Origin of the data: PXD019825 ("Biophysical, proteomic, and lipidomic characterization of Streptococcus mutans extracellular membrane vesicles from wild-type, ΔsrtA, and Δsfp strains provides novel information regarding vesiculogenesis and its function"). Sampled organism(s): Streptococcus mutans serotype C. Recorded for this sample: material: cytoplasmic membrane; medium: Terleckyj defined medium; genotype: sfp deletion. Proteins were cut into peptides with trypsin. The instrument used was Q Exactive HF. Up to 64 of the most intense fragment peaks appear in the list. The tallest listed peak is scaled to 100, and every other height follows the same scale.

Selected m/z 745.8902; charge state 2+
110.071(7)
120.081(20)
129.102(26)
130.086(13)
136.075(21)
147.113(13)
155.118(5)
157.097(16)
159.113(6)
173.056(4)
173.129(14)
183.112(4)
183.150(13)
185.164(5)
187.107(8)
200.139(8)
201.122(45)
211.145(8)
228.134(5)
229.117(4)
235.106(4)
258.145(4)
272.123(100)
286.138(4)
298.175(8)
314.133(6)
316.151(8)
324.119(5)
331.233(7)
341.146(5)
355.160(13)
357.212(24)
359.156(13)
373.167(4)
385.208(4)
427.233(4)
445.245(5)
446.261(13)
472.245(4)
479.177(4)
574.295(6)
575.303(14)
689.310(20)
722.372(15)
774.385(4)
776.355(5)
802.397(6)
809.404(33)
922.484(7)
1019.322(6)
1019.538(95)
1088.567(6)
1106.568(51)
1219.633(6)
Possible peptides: {"VGDISPLSFEDLAK": 0.99}
Modifications: none | Monoisotopic mass: 1489.7664 Da | Precursor mass error: -0.4 ppm | Cleavages seen: 11 of 13 | Measured neutral mass: 1489.766 Da | Order taken from the database: V1-G2, L12-A13
Assignments: immonium F = 120.081; a2 = 129.102; y1-NH3 = 130.086; y1 = 147.113; b2 = 157.097; int GD = 173.056; int PL-CO = 183.150; y2-H2O = 200.139; y2-NH3 = 201.122; int PL = 211.145; int DI = 229.117; int SF = 235.106; b3 = 272.123; int GDI = 286.138; int ISP = 298.175; int DIS = 316.151; y3 = 331.233; a4 = 357.212; b4 = 385.208; int PLSF = 445.245; y4 = 446.261; b5 = 472.245; int SFED = 479.177; y5 = 575.303; int PLSFED = 689.310; y6 = 722.372; y7 = 809.404; y8 = 922.484; y9 = 1019.538; y10-H2O = 1088.567; y10 = 1106.568